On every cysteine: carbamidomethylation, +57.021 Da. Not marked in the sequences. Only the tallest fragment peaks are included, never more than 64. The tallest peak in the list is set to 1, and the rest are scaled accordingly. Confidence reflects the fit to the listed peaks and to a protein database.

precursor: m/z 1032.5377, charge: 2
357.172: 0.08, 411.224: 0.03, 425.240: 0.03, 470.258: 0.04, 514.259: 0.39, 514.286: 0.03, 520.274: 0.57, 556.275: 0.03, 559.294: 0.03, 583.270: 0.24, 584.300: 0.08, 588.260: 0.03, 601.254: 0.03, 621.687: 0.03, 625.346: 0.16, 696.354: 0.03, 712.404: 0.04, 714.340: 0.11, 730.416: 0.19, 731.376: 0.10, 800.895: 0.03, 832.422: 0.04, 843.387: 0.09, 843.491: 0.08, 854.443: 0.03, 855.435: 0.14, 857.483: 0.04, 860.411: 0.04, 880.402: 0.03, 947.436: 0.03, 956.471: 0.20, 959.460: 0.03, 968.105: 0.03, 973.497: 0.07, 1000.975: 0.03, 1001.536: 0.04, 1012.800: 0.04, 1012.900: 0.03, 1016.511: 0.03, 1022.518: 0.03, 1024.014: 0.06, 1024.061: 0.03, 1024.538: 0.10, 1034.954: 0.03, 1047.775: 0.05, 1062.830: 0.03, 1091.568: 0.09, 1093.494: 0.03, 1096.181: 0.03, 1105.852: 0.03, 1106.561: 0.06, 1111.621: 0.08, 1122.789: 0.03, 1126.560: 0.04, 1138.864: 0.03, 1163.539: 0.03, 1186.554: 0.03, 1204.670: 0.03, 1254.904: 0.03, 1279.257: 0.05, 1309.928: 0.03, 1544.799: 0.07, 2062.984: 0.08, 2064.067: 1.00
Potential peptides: {"LNLENFEITM[Oxidation]LPIPEFK": "98%"}
Molecular formula: C96H150N20O28S | Calculated mass: 2063.0649 Da | Precursor error: -2.0 ppm | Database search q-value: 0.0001 | Observed mass: 2063.061 Da | Order not fixed by the main ion series: L1-E4, T9-M10, P12-I13, P14-K17
Labelled peaks: 470.258 = b4; 520.274 = y4; 584.300 = b5; 712.404 = y6-H2O; 714.340 = b6-NH3; 730.416 = y6; 731.376 = b6; 832.422 = a7; 843.387 = b7-NH3; 843.491 = y7; 860.411 = b7; 956.471 = b8-NH3; 973.497 = b8; 1024.014 = p-NH3²⁺; 1091.568 = y9; 1204.670 = y10; 1544.799 = b13; 2064.067 = p

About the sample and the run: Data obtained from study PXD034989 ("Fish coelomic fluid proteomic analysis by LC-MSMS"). Protease used: trypsin. The instrument was timsTOF Pro.